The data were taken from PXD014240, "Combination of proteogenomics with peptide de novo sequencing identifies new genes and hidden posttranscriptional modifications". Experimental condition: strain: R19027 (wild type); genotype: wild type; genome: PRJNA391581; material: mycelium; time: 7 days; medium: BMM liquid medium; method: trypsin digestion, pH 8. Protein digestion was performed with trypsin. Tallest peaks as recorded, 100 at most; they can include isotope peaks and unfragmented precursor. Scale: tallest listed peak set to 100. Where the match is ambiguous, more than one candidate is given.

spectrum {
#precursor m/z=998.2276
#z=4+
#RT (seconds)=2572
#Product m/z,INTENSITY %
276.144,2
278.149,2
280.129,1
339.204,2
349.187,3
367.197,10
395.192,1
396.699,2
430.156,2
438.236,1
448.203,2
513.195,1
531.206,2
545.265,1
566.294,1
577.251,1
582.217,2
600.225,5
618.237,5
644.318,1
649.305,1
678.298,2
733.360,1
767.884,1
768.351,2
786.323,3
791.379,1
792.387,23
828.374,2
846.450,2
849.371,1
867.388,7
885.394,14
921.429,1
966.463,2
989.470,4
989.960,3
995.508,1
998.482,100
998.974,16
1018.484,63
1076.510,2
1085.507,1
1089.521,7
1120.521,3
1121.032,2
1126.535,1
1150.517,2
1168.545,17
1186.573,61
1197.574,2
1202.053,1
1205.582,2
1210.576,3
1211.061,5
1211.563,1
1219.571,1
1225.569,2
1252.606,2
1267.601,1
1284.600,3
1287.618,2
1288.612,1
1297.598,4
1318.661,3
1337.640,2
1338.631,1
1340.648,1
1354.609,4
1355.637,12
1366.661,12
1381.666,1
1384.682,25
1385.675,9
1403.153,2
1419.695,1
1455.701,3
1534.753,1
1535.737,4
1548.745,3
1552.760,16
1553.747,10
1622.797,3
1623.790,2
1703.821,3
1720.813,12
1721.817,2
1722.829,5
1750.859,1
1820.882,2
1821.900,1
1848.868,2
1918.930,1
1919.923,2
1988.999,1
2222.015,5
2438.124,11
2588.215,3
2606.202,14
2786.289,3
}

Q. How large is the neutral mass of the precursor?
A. M = (m/z − 1.00728) × 4 = 3988.881 Da.

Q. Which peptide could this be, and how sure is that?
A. {"DAGGETSPAVPKDEPKNESTASAPTPAPTPAPEPENTGFK": "almost certain"}

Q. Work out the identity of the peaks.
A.
367.197,APTP internal
395.192,PAPE internal
396.699,y7++
430.156,b5
513.195,b6-H2O
531.206,b6
545.265,y10++
566.294,y5
600.225,b7-H2O
618.237,b7
644.318,y12++
678.298,y6-NH3
767.884,y15-H2O++
786.323,b9
792.387,y7
867.388,b10-H2O
885.394,b10
921.429,y8
1018.484,y9
1089.521,y10
1120.521,b23++
1121.032,b23++ isotope
1168.545,y11-H2O
1186.573,y11
1197.574,y24-NH3++
1210.576,b25-H2O++
1211.061,b25-NH3++
1211.563,b25-NH3++ isotope
1219.571,b25++
1225.569,b13
1287.618,y12
1288.612,y12 isotope
1318.661,y26++
1354.609,b14
1366.661,y13-H2O
1384.682,y13
1385.675,y13 isotope
1455.701,y14
1534.753,y15-H2O
1535.737,y15-NH3
1552.760,y15
1703.821,b35-H2O++
1750.859,y17
1848.868,b38++
2222.015,b23-H2O
2438.124,b25
2588.215,b27-H2O
2606.202,b27
2786.289,b29-H2O

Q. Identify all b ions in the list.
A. b5, b6, b7, b9, b10, b13, b14, b23, b25, b27 and b38.

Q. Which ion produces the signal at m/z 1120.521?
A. The ion b23++ accounts for m/z 1120.521: the first 23 residues (DAGGETSPAVPKDEPKNESTASA), charge 2+.